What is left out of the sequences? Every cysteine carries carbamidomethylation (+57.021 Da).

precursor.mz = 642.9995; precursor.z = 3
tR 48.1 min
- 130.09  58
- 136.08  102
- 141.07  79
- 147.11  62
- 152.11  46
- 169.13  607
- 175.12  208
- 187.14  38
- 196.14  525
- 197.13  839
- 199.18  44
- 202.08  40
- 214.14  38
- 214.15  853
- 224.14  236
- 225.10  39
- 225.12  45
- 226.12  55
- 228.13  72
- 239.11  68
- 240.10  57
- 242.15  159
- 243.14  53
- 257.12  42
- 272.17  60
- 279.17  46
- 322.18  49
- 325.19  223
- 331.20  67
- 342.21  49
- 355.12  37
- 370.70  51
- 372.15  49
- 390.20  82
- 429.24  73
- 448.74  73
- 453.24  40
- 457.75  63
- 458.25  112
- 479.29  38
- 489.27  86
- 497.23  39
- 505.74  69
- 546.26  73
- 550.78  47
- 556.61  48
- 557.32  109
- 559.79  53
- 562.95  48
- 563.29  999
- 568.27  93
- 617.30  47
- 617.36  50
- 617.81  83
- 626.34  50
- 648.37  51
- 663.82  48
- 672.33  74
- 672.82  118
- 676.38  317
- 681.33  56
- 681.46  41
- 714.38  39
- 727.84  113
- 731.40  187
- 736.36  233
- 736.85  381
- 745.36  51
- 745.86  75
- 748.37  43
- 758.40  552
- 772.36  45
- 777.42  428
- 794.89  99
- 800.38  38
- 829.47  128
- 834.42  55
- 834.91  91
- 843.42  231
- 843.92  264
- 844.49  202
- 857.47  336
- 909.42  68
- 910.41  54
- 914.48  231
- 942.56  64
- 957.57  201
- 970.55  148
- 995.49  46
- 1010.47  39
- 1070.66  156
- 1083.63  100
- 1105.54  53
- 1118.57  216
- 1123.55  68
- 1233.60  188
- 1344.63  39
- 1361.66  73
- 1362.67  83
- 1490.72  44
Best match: QLPVQQDGFHTLPYQR 99%
PTMs: none
Formula: C87H131N25O25
Calculated monoisotopic mass: 1925.9748 Da
Error: +1.0 ppm
Matched intensity: 62%
Protein match: Disks large-associated protein 3 (Dlgap3, Q6PFD5)
Residues: 129-144
Order not shown by the fragments: Q1-L2, G8-F9, P13-Q15
Fragment annotation: imm Y 136.08 | internal PV-CO 169.13 | y1 175.12 | internal PV 197.13 | a2 214.15 | b2-H2O 224.14 | b2-NH3 225.12 | internal VQ 228.13 | internal HT 239.11 | b2 242.15 | internal QQ 257.12 | b3-NH3 322.18 | internal PVQ 325.19 | internal QQD 372.15 | y7-H2O²⁺ 448.74 | internal PVQQ 453.24 | y7²⁺ 457.75 | y4-NH3 546.26 | y9-H2O²⁺ 550.78 | y9²⁺ 559.79 | y4 563.29 | internal PVQQD 568.27 | y10²⁺ 617.30 | y11-H2O²⁺ 672.33 | y11-NH3²⁺ 672.82 | y5 676.38 | y11²⁺ 681.33 | y12-H2O²⁺ 736.36 | y12-NH3²⁺ 736.85 | y12²⁺ 745.36 | y12²⁺ 13C 745.86 | y6 777.42 | y13²⁺ 794.89 | y14-H2O²⁺ 834.42 | y14-NH3²⁺ 834.91 | y14²⁺ 843.42 | y14²⁺ 13C 843.92 | y7 914.48 | b9-H2O 995.49 | y9 1118.57 | y10 1233.60 | y11-NH3 1344.63 | y11 1361.66 | y11 13C 1362.67

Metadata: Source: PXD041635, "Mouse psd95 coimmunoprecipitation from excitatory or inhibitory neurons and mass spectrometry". The sample analysed here came from Mus musculus. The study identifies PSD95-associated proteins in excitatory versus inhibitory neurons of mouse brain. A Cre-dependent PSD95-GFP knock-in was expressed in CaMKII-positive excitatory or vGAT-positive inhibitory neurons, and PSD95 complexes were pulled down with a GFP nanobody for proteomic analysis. Digested with trypsin. The spectra come from LTQ, and fragmentation was by HCD.